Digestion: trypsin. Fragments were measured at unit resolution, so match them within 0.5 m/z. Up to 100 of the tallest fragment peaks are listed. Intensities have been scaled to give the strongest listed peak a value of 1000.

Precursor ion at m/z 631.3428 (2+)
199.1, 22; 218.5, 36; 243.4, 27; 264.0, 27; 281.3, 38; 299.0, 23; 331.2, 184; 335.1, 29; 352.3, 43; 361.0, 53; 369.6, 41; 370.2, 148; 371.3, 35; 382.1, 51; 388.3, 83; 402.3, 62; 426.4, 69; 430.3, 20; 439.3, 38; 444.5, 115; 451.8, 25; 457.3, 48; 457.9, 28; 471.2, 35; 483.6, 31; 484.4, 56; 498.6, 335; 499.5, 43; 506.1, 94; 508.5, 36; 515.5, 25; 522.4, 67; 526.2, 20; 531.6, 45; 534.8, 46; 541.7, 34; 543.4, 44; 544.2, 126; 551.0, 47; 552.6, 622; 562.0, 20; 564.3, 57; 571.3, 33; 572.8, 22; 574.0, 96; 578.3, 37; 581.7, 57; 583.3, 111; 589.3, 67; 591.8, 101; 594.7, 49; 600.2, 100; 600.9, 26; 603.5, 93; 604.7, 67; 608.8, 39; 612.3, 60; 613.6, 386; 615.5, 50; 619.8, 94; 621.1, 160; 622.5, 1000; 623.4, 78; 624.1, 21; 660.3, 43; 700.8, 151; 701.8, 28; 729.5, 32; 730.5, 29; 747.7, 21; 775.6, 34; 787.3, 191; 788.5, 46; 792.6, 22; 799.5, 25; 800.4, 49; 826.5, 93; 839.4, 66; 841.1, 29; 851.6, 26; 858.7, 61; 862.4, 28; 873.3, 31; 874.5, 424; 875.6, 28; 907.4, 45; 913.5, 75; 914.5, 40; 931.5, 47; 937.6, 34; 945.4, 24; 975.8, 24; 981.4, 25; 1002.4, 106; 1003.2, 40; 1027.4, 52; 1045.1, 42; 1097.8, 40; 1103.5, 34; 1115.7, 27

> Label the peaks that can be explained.
331.2 y3 | 444.5 y4 | 515.5 y5 | 787.3 y8 | 874.5 y9 | 945.4 y10 | 1002.4 y11 | 1103.5 y12 | 552.6 y12^2 | 388.3 b5 | 931.5 b11 | 1115.7 b13 | 612.3 y6-NH3 | 299.0 b4-H2O | 370.2 b5-H2O | 457.3 b6-H2O | 544.2 b7-H2O | 913.5 b11-H2O | 1027.4 b12-NH3 | 622.5 p-H2O^2 | 371.3 b5-H2O 13C | 875.6 y9 13C

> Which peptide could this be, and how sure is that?
SATGASSANALLAK [99%]

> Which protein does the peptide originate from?
Peptide hydrolase (M408DRAFT_333314, A0A0C3AR25), residues 152 to 165.

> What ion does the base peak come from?
The ion observed at m/z 622.5 is p-H2O^2. It represents the whole peptide after loss of water.